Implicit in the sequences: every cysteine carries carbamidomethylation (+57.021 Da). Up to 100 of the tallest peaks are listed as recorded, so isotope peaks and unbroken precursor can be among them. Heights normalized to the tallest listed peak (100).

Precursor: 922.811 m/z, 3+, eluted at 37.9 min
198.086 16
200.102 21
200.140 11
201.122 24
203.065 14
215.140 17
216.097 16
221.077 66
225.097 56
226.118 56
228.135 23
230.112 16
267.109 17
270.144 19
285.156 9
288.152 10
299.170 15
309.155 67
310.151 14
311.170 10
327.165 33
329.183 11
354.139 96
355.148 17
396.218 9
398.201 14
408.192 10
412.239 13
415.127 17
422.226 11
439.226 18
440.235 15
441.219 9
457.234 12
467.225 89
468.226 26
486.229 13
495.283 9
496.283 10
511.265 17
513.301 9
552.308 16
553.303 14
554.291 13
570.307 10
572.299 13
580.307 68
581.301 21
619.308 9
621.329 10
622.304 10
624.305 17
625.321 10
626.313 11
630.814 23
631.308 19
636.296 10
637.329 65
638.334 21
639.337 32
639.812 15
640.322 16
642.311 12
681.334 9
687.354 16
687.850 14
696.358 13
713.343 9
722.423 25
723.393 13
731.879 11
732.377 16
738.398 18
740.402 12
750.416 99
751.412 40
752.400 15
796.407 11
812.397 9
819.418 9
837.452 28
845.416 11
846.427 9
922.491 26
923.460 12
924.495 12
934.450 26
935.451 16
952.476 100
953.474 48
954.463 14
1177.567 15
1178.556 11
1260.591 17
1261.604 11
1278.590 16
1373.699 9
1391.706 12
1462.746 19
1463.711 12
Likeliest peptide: SHEILGISDPQTLAQVLTAGVQSSLSD [0.99]
Modified residues: none
Chemical formula: C118H196N32O44
Cleavages seen: 14 of 26
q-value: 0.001
Species: Mus musculus
Observed mass: 2765.411 Da
Ions assigned: {"198.09": "internal-QS-H2O", "200.10": "internal-AQ", "200.14": "internal-QV-CO", "201.12": "internal-IS", "203.07": "y2-H2O", "215.14": "internal-TL", "216.10": "internal-QS", "221.08": "y2", "225.10": "b2", "226.12": "internal-PQ", "228.14": "internal-QV", "230.11": "internal-QT", "267.11": "internal-HE", "270.14": "internal-SSL-H2O", "285.16": "internal-GVQ", "288.15": "internal-SSL", "299.17": "internal-AQV", "309.16": "internal-PQT-H2O", "327.17": "internal-PQT", "329.18": "internal-TAGV", "354.14": "b3", "439.23": "a4", "467.23": "b4", "468.23": "b4 13C", "552.31": "a5", "580.31": "b5", "619.31": "b6-H2O", "630.81": "b12-H2O++", "631.31": "b12-NH3++", "636.30": "y6", "637.33": "b6", "638.33": "b6 13C", "639.81": "b12++", "687.35": "b13-H2O++", "687.85": "b13-H2O++ 13C", "696.36": "b13++", "731.88": "b14++", "732.38": "b14++ 13C", "750.42": "b7", "819.42": "b8-H2O", "837.45": "b8", "845.42": "y9-H2O", "846.43": "y9-H2O 13C", "934.45": "b9-H2O", "935.45": "b9-H2O 13C", "952.48": "b9", "953.47": "b9 13C", "1177.57": "b11", "1373.70": "b13-H2O", "1391.71": "b13", "1462.75": "b14"}

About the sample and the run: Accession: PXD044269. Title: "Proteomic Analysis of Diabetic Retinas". Sample from Mus musculus. Conditions of this sample: strain: C57BL/6J; material: retina; extract: global proteome (no glycan enrichment). Proteins were cut into peptides with trypsin. The instrument was LTQ Orbitrap Velos, and the fragmentation method was HCD.